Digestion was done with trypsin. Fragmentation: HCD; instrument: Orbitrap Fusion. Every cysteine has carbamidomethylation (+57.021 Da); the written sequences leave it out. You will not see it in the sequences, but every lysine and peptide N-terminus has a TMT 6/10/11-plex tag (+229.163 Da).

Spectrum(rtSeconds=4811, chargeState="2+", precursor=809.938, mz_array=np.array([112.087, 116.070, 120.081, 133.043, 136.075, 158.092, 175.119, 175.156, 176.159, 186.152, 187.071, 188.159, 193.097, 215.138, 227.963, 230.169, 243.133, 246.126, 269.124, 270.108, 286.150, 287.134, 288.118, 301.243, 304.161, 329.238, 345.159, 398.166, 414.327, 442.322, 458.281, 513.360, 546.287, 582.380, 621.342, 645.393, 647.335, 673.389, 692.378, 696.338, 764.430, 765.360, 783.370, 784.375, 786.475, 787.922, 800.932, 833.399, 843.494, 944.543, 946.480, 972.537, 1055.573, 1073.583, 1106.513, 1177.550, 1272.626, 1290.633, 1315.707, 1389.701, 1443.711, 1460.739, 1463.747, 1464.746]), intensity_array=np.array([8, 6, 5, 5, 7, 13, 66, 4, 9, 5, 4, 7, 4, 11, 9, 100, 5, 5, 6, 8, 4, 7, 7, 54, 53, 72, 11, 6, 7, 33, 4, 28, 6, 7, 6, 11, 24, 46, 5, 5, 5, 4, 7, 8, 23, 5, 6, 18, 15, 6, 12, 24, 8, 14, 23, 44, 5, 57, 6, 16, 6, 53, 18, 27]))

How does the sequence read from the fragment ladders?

Neutral mass 1617.861 Da (precursor m/z 809.938, 2+).

We read the y series from the C-terminus, starting from water plus a proton (19.018):
y1 175.119: +156.101 = R
y2 304.161: +129.042 = E
y4 546.287: +242.126 = a mass that would fit E + L/I
y5 647.335: +101.048 = T
y? 833.399: +186.064 = a mass that would fit W, or A + D, or E + G
y? 946.480: +113.081 = L/I
y? 1106.513: +160.033 = C(+57.02)
y? 1177.550: +71.037 = A
y? 1290.633: +113.083 = L/I
Last y ion to MH+: 328.24 = V with the terminal +229.16

From the N-terminus, the b series, with one proton (1.007) as its origin:
b1 329.238: +328.231 = V with the terminal +229.16
b2 442.322: +113.084 = L/I
b3 513.360: +71.038 = A
b4 673.389: +160.029 = C(+57.02)
b5 786.475: +113.086 = L/I
b6 843.494: +57.019 = G
b7 972.537: +129.043 = E
b8 1073.583: +101.046 = T
b10 1315.707: +242.124 = a mass that would fit E + L/I
From the last b ion to the whole peptide (MH+ - H2O): 285.15 = a mass that would fit E + R, or V + W

Putting the steps together: VLACLGET{242.124}ER. This is not a full sequence. L stands for leucine or isoleucine, which have the same mass.

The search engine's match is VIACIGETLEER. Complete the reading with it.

The gap of 242.124 is LE, calculated 242.127.
Peptide mass: 1617.860 Da (calculated).

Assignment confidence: 99%
Labelled peaks:
cleaved tag 230.169
b1 329.238
y1 175.119
y11 1290.633
a1 301.243
y2 304.161
b4 673.389
y10 1177.550
b2 442.322
b3 513.360
y5 647.335
b7 972.537
b5 786.475
y9 1106.513
y7 833.399
b6 843.494
b8 1073.583
y1-NH3 158.092
y8 946.480
internal TL 215.138
internal IAC 345.159
a4 645.393
b8-H2O 1055.573
imm(R-NH3) 112.087
internal GET-H2O 270.108
internal GET 288.118
a2 414.327
y2-NH3 287.134
b10 1315.707
p-H2O++ 800.932
y4 546.287
a7 944.543
internal LE 243.133
imm(C(cam)) 133.043
y11-H2O 1272.626
internal GE 187.071
y2-H2O 286.150